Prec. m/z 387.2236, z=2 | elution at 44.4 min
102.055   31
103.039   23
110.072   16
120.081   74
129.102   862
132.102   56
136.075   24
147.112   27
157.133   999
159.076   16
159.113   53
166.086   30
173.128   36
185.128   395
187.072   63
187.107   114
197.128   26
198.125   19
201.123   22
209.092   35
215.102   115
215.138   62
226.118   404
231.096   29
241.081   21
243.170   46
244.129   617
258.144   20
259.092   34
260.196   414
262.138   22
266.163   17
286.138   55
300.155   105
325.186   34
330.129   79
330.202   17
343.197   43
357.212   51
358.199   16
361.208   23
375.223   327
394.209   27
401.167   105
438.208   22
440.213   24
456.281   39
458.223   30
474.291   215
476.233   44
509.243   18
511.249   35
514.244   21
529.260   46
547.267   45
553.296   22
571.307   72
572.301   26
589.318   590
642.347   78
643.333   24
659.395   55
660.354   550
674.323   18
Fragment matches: y1 +L (132.102), y2 +K (260.196), y3 +D (375.223), y4 +V (474.291), y5 +D (589.318), y6 +A (660.354), b2 +LA (185.128), b3 +D (300.155), b5 +VD (514.244), b6 +K (642.347), y2-NH3 (243.170), y3-H2O (357.212), y3-NH3 (358.199), y4-H2O (456.281), y5-H2O (571.307), y6-NH3 (643.333), a2 (157.133), internal AD-CO (159.076), internal AD (187.072), internal DV-CO (187.107), internal DV (215.102), internal DK (244.129), internal ADV (286.138), internal DVD (330.129), internal VDK (343.197), internal ADVD (401.167), internal DVDK (458.223)
First choice: LADVDKL [firm]
PTMs: none | Calculated mass: 772.4331 Da | Explained intensity: 69% | Cleavages seen: 6 of 6 | Protein: Cytoskeleton-associated protein 5 (CKAP5, Q14008) | Taxon: Homo sapiens | Residues whose order the peaks leave open: none

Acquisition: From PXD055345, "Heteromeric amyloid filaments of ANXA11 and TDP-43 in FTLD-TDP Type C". Source species: Homo sapiens. The enzyme used for digestion was chymotrypsin. Instrument used: Q Exactive Plus. Fragmentation used: HCD.